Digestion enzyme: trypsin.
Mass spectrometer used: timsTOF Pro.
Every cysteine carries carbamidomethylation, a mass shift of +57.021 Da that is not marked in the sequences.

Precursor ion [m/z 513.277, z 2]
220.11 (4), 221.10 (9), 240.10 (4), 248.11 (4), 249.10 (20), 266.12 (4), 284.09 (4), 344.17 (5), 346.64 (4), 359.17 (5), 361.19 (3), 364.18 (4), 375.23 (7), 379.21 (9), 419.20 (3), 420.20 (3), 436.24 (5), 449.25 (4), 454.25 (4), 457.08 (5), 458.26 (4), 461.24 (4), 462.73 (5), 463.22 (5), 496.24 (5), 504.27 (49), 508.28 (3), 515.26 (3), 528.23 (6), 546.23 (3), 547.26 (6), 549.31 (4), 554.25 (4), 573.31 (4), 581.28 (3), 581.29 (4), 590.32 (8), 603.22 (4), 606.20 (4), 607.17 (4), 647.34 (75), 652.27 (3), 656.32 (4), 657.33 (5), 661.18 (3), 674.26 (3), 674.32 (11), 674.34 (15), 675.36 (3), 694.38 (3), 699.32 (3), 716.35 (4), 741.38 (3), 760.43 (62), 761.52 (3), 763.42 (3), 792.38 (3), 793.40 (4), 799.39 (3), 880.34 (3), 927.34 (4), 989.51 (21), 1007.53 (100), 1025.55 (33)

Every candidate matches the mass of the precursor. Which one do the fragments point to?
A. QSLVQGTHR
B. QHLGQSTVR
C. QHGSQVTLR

B

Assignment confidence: very strong, 99%
Assignments: {"375.23": "y3 +TVR", "590.32": "y5 +QS", "647.34": "y6 +G", "760.43": "y7 +L", "449.25": "y8++ +H", "266.12": "b2 +QH", "379.21": "b3 +L", "248.11": "b2-H2O", "249.10": "b2-NH3", "361.19": "b3-H2O", "419.20": "b4-NH3", "547.26": "b5-NH3", "504.27": "parent-H2O++", "1025.55": "parent"}